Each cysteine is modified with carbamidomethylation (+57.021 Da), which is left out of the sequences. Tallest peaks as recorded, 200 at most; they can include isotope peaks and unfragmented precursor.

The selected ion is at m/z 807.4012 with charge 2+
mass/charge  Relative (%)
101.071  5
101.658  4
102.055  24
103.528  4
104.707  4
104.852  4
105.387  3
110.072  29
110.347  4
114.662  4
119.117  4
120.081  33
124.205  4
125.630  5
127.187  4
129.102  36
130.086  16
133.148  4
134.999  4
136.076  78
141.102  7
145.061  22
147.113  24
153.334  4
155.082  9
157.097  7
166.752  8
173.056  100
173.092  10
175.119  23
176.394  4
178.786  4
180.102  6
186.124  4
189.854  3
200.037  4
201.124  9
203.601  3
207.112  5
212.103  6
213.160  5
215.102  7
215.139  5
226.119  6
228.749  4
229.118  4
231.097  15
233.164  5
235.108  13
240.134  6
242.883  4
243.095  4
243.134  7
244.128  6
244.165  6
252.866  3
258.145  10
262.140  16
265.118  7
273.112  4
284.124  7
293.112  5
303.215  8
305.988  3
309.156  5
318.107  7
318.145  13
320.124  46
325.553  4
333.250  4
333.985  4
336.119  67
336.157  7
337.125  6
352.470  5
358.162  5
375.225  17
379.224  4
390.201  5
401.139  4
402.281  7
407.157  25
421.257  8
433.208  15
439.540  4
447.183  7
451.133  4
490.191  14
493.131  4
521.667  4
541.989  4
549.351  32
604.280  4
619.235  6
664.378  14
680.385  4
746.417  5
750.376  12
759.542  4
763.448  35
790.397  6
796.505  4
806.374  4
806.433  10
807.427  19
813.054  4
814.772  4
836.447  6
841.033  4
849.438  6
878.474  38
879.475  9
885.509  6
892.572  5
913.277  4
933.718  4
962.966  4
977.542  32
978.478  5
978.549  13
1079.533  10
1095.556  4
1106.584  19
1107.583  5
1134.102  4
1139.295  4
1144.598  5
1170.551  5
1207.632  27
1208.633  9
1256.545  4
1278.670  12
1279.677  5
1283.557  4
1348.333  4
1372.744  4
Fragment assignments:
m/z 147.113: y1 +K
m/z 303.215: y2 +R
m/z 402.281: y3 +V
m/z 549.351: y4 +F
m/z 664.378: y5 +D
m/z 763.448: y6 +V
m/z 878.474: y7 +D
m/z 977.542: y8 +V
m/z 1106.584: y9 +E
m/z 1207.632: y10 +T
m/z 1278.670: y11 +A
m/z 173.056: b1 +[Carbamyl]-E
m/z 336.119: b2 +Y
m/z 407.157: b3 +A
m/z 129.102: y1-H2O
m/z 130.086: y1-NH3
m/z 746.417: y6-NH3
m/z 318.107: b2-H2O
m/z 490.191: b4-H2O
m/z 619.235: b5-H2O
m/z 145.061: a1
m/z 155.082: internal AT-H2O
m/z 173.092: internal AT
m/z 201.124: internal EV-CO
m/z 207.112: internal YA-CO
m/z 215.102: internal VD
m/z 229.118: internal EV
m/z 231.097: internal TE
m/z 235.108: internal YA
m/z 318.145: internal YAT-H2O
m/z 336.157: internal YAT
m/z 102.055: E immonium
m/z 120.081: F immonium
m/z 136.076: Y immonium
m/z 337.125: b2 isotope
m/z 879.475: y7 isotope
m/z 978.549: y8 isotope
m/z 1107.583: y9 isotope
m/z 1208.633: y10 isotope
m/z 1279.677: y11 isotope
First choice: [Carbamyl]-EYATEVDVDFVRK
Confidence in the match: 99%
Theoretical neutral mass: 1612.7733 Da
Precursor error: +9.0 ppm
Explained intensity: 58%
Neutral mass: 1612.788 Da

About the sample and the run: The sample was prepared from Homo sapiens. Protease: trypsin. Fragmentation used: HCD.